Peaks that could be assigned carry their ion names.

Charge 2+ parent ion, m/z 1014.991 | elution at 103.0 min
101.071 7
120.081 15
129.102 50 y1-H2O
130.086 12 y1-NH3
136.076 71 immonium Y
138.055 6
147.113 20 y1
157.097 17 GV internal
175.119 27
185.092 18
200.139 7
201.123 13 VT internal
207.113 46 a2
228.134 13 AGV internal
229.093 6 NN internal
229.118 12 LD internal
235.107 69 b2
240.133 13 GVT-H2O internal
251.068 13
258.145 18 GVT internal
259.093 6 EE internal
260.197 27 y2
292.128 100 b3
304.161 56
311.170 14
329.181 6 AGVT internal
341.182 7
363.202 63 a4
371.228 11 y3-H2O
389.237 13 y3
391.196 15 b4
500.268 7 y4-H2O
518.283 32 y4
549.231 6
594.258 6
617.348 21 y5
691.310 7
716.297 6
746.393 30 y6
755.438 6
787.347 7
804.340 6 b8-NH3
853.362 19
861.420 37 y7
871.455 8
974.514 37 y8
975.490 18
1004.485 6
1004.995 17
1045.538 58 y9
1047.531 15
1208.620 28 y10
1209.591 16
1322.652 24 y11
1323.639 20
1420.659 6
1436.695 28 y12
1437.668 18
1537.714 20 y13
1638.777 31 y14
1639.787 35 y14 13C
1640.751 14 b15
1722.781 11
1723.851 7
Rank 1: YAGVTTNNYALDEVEELK
Chance of being right: 99%
Alternative assignments: none in contention
Mods: none; Theoretical neutral mass: 2027.9688 Da; Explained intensity: 73%; Source protein: Photosystem I reaction center subunit IV (D9Q98_003953, A0A9D4TRA9); Protein positions: 81-98; Neutral mass: 2027.967 Da; Specificity: one end was not made by the enzyme; Order taken from the database: Y1-A2

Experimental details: Origin (species): Chlorella vulgaris. Sample conditions: material: whole cells; treatment: spark discharge; extract: pellet; time: directly processed. Protein cleavage by trypsin. Mass spectrometer: Q Exactive. Fragmentation method: HCD.